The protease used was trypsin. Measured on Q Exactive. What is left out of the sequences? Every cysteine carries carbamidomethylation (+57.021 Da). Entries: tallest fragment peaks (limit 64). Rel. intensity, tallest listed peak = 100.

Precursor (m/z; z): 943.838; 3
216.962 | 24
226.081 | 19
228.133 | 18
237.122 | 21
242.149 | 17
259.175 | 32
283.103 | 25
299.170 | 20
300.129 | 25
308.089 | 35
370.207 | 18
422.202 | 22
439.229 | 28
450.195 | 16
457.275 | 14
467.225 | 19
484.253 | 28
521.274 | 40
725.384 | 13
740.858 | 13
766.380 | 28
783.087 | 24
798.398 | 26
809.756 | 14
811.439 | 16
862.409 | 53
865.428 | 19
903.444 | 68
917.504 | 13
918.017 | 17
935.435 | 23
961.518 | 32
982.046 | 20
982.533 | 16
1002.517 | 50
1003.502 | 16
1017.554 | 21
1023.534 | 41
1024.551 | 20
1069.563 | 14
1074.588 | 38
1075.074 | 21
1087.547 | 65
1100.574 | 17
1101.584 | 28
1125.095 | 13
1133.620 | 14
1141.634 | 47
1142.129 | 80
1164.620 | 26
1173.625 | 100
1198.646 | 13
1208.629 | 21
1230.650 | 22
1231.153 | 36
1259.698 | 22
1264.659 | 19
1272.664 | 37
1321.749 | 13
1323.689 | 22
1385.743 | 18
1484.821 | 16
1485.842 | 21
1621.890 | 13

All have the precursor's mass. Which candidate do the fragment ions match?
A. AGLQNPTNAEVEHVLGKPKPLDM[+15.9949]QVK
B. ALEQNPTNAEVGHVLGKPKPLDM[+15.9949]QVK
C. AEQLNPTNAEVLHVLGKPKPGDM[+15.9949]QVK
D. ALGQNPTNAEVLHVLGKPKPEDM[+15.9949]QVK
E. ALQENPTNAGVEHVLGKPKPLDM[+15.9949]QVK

(D)
b and y ion matches: 11 for A, 1 for B, 1 for C, 19 for D and 2 for E.

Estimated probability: 99%
Fragment annotation: b3 242.149; int(LGQ) 299.170; int(GQN) 300.129; b4 370.207; y4-CH4SO 457.275; b5-NH3 467.225; b5 484.253; y4 521.274; y7-CH4SO 798.398; y14^2 811.439; y7 862.409; y16^2 917.504; y17^2 982.046; y18^2 1017.554; b20-NH3^2 1024.551; y19^2 1074.588; y9 1087.547; y20^2 1125.095; y21-CH4SO^2 1141.634; y21-CH4SO^2 iso1 1142.129; y21-H2O^2 1164.620; y21^2 1173.625; y22-CH4SO^2 1198.646; b12 1208.629; y22^2 1230.650; y22^2 iso1 1231.153; y11 1272.664; y12-CH4SO 1321.749; y12 1385.743; y13 1484.821; y14 1621.890